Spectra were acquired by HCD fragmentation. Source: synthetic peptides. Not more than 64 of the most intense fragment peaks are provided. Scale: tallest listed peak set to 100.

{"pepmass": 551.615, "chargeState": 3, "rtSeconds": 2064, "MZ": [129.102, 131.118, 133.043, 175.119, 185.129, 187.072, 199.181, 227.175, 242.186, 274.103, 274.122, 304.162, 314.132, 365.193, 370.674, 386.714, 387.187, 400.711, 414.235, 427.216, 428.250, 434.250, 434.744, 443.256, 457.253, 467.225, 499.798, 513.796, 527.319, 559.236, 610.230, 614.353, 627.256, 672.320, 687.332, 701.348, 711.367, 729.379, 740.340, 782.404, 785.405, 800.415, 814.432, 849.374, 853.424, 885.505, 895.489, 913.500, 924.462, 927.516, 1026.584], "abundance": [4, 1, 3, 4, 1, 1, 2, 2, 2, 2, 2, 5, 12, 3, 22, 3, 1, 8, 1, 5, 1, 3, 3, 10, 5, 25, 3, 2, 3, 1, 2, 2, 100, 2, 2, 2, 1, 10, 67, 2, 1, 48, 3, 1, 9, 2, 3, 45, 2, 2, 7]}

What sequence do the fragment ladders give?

The precursor is at m/z 551.615, its charge is 3+, and its neutral mass is 1651.823 Da.

Starting from water plus a proton (19.018), the y series reads from the C-terminus:
y1 175.119: +156.101 = R
y2 304.162: +129.043 = E
y3 467.225: +163.063 = Y
y4 627.256: +160.031 = C(+57.02)
y5 740.340: +113.084 = L/I
y6 853.424: +113.084 = L/I
y7 924.462: +71.038 = A
From: last y ion; to: whole peptide (MH+); difference: 728.37 = unidentified residues

Beginning at a proton (1.007), read the b ions from the N-terminus:
b2 242.186: +241.179 = a mass that would fit K + L/I
b? 428.250: +186.064 = a mass that would fit W, or A + D, or E + G
b? 527.319: +99.069 = V
b? 614.353: +87.034 = S
b? 729.379: +115.026 = D
b? 800.415: +71.036 = A
b? 913.500: +113.085 = L/I
b? 1026.584: +113.084 = L/I

Reading, N- to C-terminus: <gap 241.179><gap 186.064>VSDALLC(cam)YER (unresolved stretches are given as masses). Each L may be isoleucine.

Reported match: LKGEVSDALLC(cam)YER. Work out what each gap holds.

- LK: calculated 241.179, observed 241.179
- GE: calculated 186.064, observed 186.064
Whole peptide: calculated 1651.824 Da, measured 1651.823.

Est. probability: 98%
Fragment ions: 627.256 y4+; 740.340 y5+; 800.415 b8+; 913.500 b9+; 467.225 y3+; 370.674 y5++; 314.132 y4++; 729.379 b7+; 853.424 y6+; 400.711 b8++; 1026.584 b10+; 304.162 y2+; 427.216 y6++; 457.253 b9++; 175.119 y1+; 365.193 b7++; 133.043 immonium C(cam); 895.489 b9-H2O+; 527.319 b5+; 274.122 int. LC(cam); 610.230 y4-NH3+; 199.181 int. LL-CO; 782.404 b8-H2O+; 513.796 b10++; 242.186 b2+; 614.353 b6+; 924.462 y7+; 274.103 int. SDA; 227.175 int. LL; 885.505 a9+; 187.072 int. GE; 428.250 b4+; 387.187 int. SDAL; 711.367 b7-H2O+; 414.235 int. KGEV; 185.129 int. AL